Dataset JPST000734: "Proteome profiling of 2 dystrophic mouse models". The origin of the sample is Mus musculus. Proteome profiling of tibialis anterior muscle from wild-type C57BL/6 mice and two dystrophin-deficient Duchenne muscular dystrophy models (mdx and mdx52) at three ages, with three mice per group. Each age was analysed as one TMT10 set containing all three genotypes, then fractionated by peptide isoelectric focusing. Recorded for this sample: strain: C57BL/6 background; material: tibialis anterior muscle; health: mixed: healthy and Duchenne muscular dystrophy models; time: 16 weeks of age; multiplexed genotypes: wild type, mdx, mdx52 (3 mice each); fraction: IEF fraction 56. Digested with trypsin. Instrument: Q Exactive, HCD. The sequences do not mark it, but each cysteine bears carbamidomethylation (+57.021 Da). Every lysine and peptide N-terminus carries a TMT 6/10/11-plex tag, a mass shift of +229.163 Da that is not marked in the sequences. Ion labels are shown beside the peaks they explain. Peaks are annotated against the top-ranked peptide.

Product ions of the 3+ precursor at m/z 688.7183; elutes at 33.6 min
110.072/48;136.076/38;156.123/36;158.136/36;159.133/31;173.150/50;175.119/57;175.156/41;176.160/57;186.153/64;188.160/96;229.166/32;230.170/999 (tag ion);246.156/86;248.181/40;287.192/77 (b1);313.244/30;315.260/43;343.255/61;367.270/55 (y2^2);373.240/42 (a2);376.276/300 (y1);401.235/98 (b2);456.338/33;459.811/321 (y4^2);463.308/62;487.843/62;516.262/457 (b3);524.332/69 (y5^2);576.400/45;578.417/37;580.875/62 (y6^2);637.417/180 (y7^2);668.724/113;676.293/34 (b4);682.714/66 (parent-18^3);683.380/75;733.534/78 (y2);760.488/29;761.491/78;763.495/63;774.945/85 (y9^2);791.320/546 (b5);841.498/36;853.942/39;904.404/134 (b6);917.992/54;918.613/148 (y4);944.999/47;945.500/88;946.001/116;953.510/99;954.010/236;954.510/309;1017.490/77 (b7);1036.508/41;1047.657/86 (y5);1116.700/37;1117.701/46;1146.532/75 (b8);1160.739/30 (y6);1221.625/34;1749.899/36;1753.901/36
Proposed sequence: GNDCDLLEGQKK (99%)
PTMs: only the fixed ones
Chemical formula: C79[13C]12H153N20[15N]3O28S
Monoisotopic mass: 2063.1290 Da
Precursor error: +2.0 ppm
Intensity explained: 60%
Cleavages seen: 10 of 11
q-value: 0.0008
Protein: Protein odr-4 homolog (Odr4, Q4PJX1)
Taxon: Mus musculus
Residues the ladder does not order: G9-Q10